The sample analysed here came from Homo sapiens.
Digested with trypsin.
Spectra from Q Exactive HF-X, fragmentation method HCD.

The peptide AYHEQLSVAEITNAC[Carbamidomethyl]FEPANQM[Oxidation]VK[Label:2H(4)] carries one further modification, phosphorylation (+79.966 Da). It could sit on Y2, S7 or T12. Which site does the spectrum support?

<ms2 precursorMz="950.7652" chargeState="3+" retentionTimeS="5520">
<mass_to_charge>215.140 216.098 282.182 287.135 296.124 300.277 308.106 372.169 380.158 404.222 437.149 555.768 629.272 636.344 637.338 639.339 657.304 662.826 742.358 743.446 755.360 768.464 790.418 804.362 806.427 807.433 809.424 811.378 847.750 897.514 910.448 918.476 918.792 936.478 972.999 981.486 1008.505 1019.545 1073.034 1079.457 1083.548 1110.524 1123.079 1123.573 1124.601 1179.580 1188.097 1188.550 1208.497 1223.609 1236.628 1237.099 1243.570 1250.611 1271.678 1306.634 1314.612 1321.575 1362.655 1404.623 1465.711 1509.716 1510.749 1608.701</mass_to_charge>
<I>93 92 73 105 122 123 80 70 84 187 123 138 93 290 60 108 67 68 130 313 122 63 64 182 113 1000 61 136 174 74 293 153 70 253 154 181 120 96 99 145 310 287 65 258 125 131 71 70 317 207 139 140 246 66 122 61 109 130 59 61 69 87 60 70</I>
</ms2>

S7 carries the modification: AYHEQLS[Phospho]VAEITNAC[Carbamidomethyl]FEPANQM[Oxidation]VK[Label:2H(4)]. The site that agrees with b3+ at 372.169, b5+ at 629.272 and b6+ at 742.358 is S7 and not Y2. Modification at S7 explains b9+ at 1079.457, b10+ at 1208.497 and b11+ at 1321.575; modification at T12 does not.

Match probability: 99%
Peak labels: 215.140: internal-IT, 216.098: internal-TN, 287.135: internal-TNA, 308.106: internal-C[Carbamidomethyl]F, 372.169: b3+, 380.158: internal-LS[Phospho]V, 404.222: y7++, 437.149: internal-C[Carbamidomethyl]FE, 555.768: b10-H3PO4++, 629.272: b5+, 639.339: y5+, 657.304: internal-PANQM[Oxidation]V, 662.826: b12-H3PO4++, 742.358: b6+, 755.360: b14-H3PO4++, 790.418: y7-NH3+, 804.362: b14++, 807.433: y7+, 811.378: b7-H3PO4+, 910.448: b8-H3PO4+, 918.476: y8-H2O+, 936.478: y8+, 981.486: b9-H3PO4+, 1019.545: y9-CH4SO+, 1079.457: b9+, 1083.548: y9+, 1110.524: b10-H3PO4+, 1179.580: y10-CH4SO+, 1208.497: b10+, 1223.609: b11-H3PO4+, 1243.570: y10+, 1250.611: y11-CH4SO+, 1314.612: y11+, 1321.575: b11+, 1404.623: b12-H2O+, 1465.711: y13-CH4SO+, 1509.716: b14-H3PO4+